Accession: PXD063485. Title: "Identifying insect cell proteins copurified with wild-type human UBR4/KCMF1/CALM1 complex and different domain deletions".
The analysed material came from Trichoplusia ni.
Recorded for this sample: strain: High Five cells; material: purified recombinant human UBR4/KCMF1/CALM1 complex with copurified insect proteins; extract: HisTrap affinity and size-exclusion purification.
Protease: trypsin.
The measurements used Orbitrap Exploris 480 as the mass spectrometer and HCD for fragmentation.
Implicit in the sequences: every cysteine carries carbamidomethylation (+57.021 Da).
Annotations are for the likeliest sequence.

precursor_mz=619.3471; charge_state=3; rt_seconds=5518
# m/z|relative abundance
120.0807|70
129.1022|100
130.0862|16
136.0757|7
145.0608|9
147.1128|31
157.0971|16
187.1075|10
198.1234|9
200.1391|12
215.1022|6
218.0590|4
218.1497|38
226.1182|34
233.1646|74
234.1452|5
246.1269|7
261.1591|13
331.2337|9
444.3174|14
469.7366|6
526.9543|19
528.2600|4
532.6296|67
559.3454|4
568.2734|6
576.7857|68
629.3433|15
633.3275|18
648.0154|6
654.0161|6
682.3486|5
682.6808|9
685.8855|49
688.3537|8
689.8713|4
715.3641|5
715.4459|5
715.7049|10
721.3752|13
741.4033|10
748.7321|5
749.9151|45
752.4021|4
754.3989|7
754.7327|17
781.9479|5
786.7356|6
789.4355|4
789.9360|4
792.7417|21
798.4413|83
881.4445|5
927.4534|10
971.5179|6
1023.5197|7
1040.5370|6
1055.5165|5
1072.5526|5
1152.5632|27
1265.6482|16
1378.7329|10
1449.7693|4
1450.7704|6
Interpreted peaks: {"147.1128": "y1", "218.1497": "y2", "331.2337": "y3", "444.3174": "y4", "559.3454": "y5", "629.3433": "y12(2+)", "685.8855": "y13(2+)", "749.9151": "y14(2+)", "798.4413": "y15(2+)", "532.6296": "y15(3+)", "261.1591": "b2", "129.1022": "y1-18", "130.0862": "y1-17", "200.1391": "y2-18", "741.4033": "y14-17(2+)", "789.4355": "y15-18(2+)", "754.3989": "b14-18(2+)", "233.1646": "a2", "157.0971": "int(GV)", "187.1075": "int(VD-28)", "198.1234": "int(PQ-28)", "215.1022": "int(VD)", "226.1182": "int(PQ)", "120.0807": "immonium F", "789.9360": "y15-18(2+) 13C"}
Candidate: LFPQIGRAEEGVDLLAK (almost certain, 99%)
Elemental formula: C84H138N22O25
Error: -0.5 ppm
Matched intensity: 66%
Cleavages seen: 9 of 16
Observed mass: 1855.019 Da